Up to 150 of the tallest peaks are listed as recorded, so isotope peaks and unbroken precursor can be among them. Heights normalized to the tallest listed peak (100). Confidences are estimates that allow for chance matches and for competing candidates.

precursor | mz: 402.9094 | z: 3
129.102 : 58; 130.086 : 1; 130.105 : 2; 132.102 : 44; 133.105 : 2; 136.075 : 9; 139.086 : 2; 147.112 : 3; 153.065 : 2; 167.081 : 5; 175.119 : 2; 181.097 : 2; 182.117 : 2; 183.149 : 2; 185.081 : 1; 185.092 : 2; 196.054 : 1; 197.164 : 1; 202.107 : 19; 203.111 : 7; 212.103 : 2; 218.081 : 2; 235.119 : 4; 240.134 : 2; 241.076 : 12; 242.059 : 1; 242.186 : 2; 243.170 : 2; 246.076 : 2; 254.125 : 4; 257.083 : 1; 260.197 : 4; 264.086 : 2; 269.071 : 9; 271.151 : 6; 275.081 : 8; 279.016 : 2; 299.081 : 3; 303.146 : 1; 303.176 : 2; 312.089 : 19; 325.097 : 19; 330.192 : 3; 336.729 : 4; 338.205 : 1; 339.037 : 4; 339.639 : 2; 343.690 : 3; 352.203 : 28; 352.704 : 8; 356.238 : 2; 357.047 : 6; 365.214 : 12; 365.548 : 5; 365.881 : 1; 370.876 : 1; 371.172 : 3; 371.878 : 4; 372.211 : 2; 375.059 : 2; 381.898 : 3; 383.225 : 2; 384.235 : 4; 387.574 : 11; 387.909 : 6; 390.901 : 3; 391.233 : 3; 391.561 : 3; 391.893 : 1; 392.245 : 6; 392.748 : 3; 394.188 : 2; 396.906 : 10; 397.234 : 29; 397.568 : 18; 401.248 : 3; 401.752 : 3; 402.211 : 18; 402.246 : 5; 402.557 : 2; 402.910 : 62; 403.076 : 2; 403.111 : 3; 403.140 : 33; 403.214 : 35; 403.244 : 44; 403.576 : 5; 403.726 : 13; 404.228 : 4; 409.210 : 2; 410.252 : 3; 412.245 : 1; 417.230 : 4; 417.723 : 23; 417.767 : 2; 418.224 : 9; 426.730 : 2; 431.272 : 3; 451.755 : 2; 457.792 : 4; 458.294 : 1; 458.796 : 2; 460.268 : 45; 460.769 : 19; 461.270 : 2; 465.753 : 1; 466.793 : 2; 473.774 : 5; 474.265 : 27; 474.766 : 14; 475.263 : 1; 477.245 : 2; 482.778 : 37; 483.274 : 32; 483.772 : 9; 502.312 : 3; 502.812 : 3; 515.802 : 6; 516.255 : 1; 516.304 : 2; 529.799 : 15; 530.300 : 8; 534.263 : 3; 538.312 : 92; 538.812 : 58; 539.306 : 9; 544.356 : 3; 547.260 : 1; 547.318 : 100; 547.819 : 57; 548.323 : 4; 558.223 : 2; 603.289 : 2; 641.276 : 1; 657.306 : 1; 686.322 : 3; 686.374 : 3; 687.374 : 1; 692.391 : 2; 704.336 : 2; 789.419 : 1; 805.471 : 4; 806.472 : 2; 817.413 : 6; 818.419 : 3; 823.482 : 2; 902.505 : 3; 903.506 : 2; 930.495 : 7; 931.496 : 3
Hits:
1. NRIYRMIKL (very high, 99%)
Mods: none | Precursor mass error: -0.3 ppm | Explained intensity: 37% | Backbone bonds with an ion: 6 of 8 | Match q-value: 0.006
Fragment ions: y(1) = 132.102; y(1) isotope = 133.105; Imm-Y = 136.075; y(2)-H2O = 242.186; y(2)-NH3 = 243.170; b(2)-NH3 = 254.125; y(2) = 260.197; b(2) = 271.151; b(5)-NH3++ = 343.690; b(5)++ = 352.203; b(5)++ isotope = 352.704; a(3) = 356.238; b(3) = 384.235; prec-H2O+++ = 396.906; prec-NH3+++ = 397.234; prec-NH3+++ isotope = 397.568; prec+++ = 402.910; b(6)-NH3++ = 409.210; y(6)++ = 412.245; b(6)++ = 417.723; b(6)++ isotope = 418.224; b(7)-NH3++ = 465.753; b(7)++ = 474.265; b(7)++ isotope = 474.766; b(7)++ 2nd isotope = 475.263; b(8)-NH3++ = 529.799; b(8)-NH3++ isotope = 530.300; b(8)++ = 538.312; b(8)++ isotope = 538.812; b(5)-NH3 = 686.374; b(5)-NH3 isotope = 687.374; b(6)-NH3 = 817.413; b(6)-NH3 isotope = 818.419; y(6) = 823.482; b(7)-NH3 = 930.495; b(7)-NH3 isotope = 931.496

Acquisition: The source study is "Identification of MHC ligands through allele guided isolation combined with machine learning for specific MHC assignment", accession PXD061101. Sample from Homo sapiens. Experimental condition: strain: LP-1; material: cell line MHC class I immunopeptides; extract: sequential acetonitrile elution (mix). The peptides were analyzed without enzymatic digestion. MS/MS on Q Exactive, fragmentation by HCD.